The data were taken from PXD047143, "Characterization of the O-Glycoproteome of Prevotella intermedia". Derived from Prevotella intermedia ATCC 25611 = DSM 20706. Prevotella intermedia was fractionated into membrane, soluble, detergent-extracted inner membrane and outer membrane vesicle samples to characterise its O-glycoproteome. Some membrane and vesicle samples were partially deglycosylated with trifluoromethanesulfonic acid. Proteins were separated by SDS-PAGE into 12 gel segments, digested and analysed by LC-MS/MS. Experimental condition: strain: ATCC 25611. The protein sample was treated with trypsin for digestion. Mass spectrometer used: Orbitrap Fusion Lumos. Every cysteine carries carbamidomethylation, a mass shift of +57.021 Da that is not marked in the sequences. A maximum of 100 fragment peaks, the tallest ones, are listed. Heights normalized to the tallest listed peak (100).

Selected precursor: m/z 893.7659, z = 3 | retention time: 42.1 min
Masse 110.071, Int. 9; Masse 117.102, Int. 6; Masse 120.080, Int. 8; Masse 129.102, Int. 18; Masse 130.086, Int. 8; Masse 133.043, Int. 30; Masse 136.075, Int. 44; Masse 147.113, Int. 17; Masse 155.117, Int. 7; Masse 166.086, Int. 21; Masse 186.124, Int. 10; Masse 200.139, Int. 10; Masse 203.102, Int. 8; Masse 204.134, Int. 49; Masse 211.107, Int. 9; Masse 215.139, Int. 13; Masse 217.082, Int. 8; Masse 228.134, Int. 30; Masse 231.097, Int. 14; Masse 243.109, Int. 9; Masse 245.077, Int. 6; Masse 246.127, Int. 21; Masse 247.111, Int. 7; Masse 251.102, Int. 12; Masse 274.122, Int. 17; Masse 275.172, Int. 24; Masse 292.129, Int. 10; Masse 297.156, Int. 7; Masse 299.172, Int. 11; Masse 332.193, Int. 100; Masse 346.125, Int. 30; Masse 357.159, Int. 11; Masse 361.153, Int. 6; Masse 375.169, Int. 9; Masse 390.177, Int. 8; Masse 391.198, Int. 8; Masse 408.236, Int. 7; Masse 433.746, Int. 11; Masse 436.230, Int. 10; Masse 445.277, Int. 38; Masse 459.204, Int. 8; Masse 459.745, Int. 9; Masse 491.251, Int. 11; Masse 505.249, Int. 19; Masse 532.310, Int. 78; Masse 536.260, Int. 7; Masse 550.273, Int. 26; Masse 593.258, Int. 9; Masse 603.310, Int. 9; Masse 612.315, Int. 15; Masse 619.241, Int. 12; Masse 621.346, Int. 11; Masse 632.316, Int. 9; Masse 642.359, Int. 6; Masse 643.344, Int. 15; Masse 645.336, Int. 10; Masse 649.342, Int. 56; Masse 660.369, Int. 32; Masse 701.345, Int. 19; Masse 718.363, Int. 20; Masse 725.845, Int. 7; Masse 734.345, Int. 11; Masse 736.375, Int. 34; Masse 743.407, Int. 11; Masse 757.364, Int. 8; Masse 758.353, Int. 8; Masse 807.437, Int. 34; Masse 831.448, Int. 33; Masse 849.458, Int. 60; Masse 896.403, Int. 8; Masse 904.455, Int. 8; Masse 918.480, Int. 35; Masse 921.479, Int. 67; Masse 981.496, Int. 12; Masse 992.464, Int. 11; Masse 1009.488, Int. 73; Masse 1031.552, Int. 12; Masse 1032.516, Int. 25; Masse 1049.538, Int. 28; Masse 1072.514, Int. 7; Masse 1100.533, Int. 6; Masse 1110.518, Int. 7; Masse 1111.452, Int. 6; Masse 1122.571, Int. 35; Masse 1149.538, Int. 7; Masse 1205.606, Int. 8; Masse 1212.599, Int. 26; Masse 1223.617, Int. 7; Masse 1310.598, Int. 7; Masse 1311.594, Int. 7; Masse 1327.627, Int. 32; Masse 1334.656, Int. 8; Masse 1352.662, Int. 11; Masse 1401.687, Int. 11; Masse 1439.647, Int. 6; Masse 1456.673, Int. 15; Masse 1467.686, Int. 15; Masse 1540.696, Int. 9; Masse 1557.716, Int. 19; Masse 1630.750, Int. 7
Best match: LGQHNVSLCITEDYQNFQSLGAGK
How sure: 0.90
Mods: only the fixed ones
Error: +0.0 ppm
Explained intensity: 81%
Stretches of unproven order: L1-Q3
Marked peaks:
mz,ion
332.193,y(4)
532.310,y(6)
1009.488,b(9)
921.479,y(9)
849.458,b(8)
649.342,b(6)
204.134,y(2)
136.075,Imm-Y
445.277,y(5)
1122.571,b(10)
807.437,y(8)
736.375,b(7)
831.448,b(8)-18
660.369,y(7)
1327.627,y(12)
346.125,int. TED
133.043,Imm-C(cam)
1049.538,y(10)
550.273,b(5)
1212.599,y(11)
1032.516,y(10)-17
275.172,y(3)
246.127,int. LC-28
718.363,b(7)-18
1557.716,y(14)
505.249,b(9)^2
129.102,y(1)-18
274.122,int. LC
147.113,y(1)
1467.686,b(13)
643.344,y(7)-17
1456.673,y(13)
612.315,b(11)^2
231.097,int. TE
215.139,int. IT
981.496,a(9)
357.159,int. CIT-18
299.172,b(3)
734.345,b(13)^2
621.346,a(6)
992.464,b(9)-17
1352.662,b(12)
436.230,b(4)
292.129,int. YQ
186.124,y(2)-18
110.071,Imm-H
375.169,int. CIT
632.316,b(6)-17
243.109,int. QN
1540.696,y(14)-17
603.310,b(11)-18^2
1205.606,b(11)-18
203.102,int. TE-28
904.455,y(9)-17
390.177,int. QNF
120.080,Imm-F
217.082,int. ED-28
1334.656,b(12)-18
130.086,y(1)-17
1311.594,y(12)-17 isotope
1310.598,y(12)-17
1223.617,b(11)
1630.750,b(14)
408.236,a(4)
642.359,y(7)-18
361.153,int. SLC
1439.647,y(13)-17
245.077,int. ED